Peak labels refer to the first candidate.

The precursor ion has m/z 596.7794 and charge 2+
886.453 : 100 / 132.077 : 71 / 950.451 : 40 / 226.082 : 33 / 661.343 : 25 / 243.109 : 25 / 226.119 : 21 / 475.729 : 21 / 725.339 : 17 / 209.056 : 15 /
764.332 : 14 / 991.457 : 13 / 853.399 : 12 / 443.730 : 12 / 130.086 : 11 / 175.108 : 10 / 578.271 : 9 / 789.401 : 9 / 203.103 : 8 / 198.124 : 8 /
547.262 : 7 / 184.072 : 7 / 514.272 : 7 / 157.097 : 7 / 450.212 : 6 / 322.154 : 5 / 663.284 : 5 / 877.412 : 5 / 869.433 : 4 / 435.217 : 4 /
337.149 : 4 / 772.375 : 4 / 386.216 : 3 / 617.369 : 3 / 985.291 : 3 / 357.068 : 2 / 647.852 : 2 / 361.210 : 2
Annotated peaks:
226.082 → b2-NH3
243.109 → b2
322.154 → y2
386.216 → y3-CH4SO
443.730 → y7-CH4SO++
450.212 → y3
475.729 → y7++
514.272 → y4-CH4SO
578.271 → y4
661.343 → y5-CH4SO
725.339 → y5
789.401 → y6-CH4SO
853.399 → y6
886.453 → y7-CH4SO
950.451 → y7
Hits:
- NQPQFQQM[Oxidation]R, high
PTMs: oxidation on M8
Theoretical neutral mass: 1191.5455 Da
Explained intensity: 58%
Bonds covered: 6 of 8
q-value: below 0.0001
Species: Homo sapiens
Neutral mass: 1191.544 Da
Residues whose order the peaks leave open: N1-Q2, M8-R9

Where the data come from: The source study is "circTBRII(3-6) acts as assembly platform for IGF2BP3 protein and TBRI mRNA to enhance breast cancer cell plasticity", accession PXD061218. The sample was prepared from Homo sapiens. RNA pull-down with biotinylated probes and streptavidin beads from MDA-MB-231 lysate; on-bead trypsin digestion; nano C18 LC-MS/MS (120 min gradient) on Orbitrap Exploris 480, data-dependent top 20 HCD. Sample conditions: strain: MDA-MB-231; material: cell lysate; extract: RNA pull-down with biotinylated antisense probe, on-bead tryptic digest. Cleavage enzyme: trypsin. Acquired on Orbitrap Exploris 480 with HCD.